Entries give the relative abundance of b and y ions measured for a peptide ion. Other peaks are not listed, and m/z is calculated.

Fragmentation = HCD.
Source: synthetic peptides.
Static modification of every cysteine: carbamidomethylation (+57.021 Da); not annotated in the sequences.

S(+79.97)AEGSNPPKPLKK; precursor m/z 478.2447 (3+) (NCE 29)
147.113 17 y1
239.043 2 b2
243.176 2 y4(2+)
275.208 4 y2
355.750 2 y6(2+)
368.085 4 b3
404.276 27 y7(2+)
461.298 7 y8(2+)
485.345 13 y4
504.814 5 y9(2+)
533.324 100 y10(2+)
597.846 57 y11(2+)
613.440 2 y5
633.364 20 y12(2+)
710.492 12 y6
807.545 22 y7

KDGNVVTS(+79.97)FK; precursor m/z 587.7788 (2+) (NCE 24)
244.129 45 b2
294.181 82 y2
415.194 10 b4
437.707 10 y7(2+)
461.180 22 y3
514.262 43 b5
562.227 31 y4
613.330 80 b6
661.296 57 y5
714.378 22 b7
760.364 16 y6
931.428 71 y8
1028.445 20 b9
1046.455 100 y9

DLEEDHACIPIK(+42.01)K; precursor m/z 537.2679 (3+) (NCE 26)
147.113 3 y1
229.118 14 b2
264.181 6 y4(2+)
317.218 6 y2
358.161 2 b3
430.302 1 y3
485.682 1 b8(2+)
504.787 4 y8(2+)
527.355 24 y4
562.300 7 y9(2+)
626.821 19 y10(2+)
640.439 2 y5
691.343 100 y11(2+)
747.885 1 y12(2+)
800.470 3 y6
871.507 3 y7
970.357 5 b8
1083.441 1 b9

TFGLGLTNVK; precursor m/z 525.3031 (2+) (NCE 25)
147.113 2 y1
246.181 1 y2
249.123 54 b2
306.145 32 b3
360.224 2 y3
401.245 1 y8(2+)
419.229 9 b4
461.272 9 y4
474.779 10 y9(2+)
476.250 1 b5
574.356 6 y5
589.334 1 b6
631.377 49 y6
744.461 9 y7
801.483 100 y8
948.551 2 y9

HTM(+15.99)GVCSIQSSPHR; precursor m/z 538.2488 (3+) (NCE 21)
175.119 7 y1
205.119 5 y3(2+)
239.114 3 b2
248.635 3 y4(2+)
271.623 10 b5(2+)
292.151 8 y5(2+)
312.178 2 y2
351.639 8 b6(2+)
356.180 20 y6(2+)
386.149 13 b3
395.155 18 b7(2+)
409.231 29 y3
412.722 9 y7(2+)
451.697 19 b8(2+)
456.238 5 y8(2+)
496.263 21 y4
515.726 10 b9(2+)
536.254 7 y9(2+)
542.239 21 b5
559.242 14 b10(2+)
583.295 71 y5
602.758 2 b11(2+)
614.299 1 y11(2+)
687.816 6 y12(2+)
702.270 12 b6
711.353 100 y6
719.814 11 b13(2+)
738.340 6 y13(2+)
789.302 43 b7
824.437 5 y7
902.386 23 b8
911.469 5 y8
1030.444 3 b9
1071.500 1 y9
1117.476 1 b10

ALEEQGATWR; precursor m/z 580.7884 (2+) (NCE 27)
175.119 13 y1
185.128 79 b2
314.171 26 b3
359.685 11 y6(2+)
361.198 17 y2
424.206 3 y7(2+)
443.214 13 b4
462.246 39 y3
488.728 9 y8(2+)
533.283 15 y4
545.270 9 y9(2+)
590.305 100 y5
628.294 2 b6
699.331 2 b7
718.363 83 y6
800.378 1 b8
847.406 67 y7
976.448 80 y8

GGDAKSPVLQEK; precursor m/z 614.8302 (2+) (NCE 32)
115.050 6 b2
147.113 21 y1
230.077 50 b3
276.155 26 y2
301.114 31 b4
307.151 2 b7(2+)
357.213 2 y6(2+)
404.214 18 y3
413.227 4 b9(2+)
429.209 14 b5
464.777 17 y8(2+)
477.256 2 b10(2+)
500.295 21 y9(2+)
516.241 35 b6
517.298 21 y4
541.777 2 b11(2+)
557.809 7 y10(2+)
586.320 4 y11(2+)
613.294 2 b7
616.366 5 y5
712.362 23 b8
713.419 69 y6
800.451 100 y7
825.446 20 b9
928.546 26 y8
953.505 10 b10
999.583 3 y9
1082.548 8 b11

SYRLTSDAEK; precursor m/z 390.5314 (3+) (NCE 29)
147.113 89 y1
204.106 22 b3(2+)
251.103 10 b2
260.648 2 b4(2+)
276.155 34 y2
311.171 12 b5(2+)
347.193 86 y3
407.204 86 b3
460.246 80 y8(2+)
462.219 54 y4
520.288 29 b4
541.777 87 y9(2+)
549.251 100 y5
621.336 20 b5
650.299 20 y6
708.367 3 b6
763.383 3 y7
823.394 16 b7

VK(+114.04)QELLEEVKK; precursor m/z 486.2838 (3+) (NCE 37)
147.113 47 y1
275.208 64 y2
342.214 14 b2
374.276 30 y3
470.272 32 b3
503.319 41 y4
542.288 9 b8(2+)
599.315 69 b4
632.361 100 y5
712.399 29 b5
745.445 74 y6
858.529 15 y7

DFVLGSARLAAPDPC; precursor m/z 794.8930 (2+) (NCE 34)
179.048 41 y1
263.103 24 b2
276.101 100 y2
362.171 11 b3
391.128 5 y3
488.181 13 y4
559.218 9 y5
846.447 2 b8
899.440 2 y8
1030.568 9 b10
1057.510 2 y10
1101.605 11 b11
1114.531 9 y11
1227.615 4 y12
1313.685 8 b13

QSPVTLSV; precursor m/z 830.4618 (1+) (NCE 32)
118.086 2 y1
205.118 27 y2
216.098 14 b2
318.202 76 y3
412.219 22 b4
513.267 100 b5
626.351 61 b6
713.383 22 b7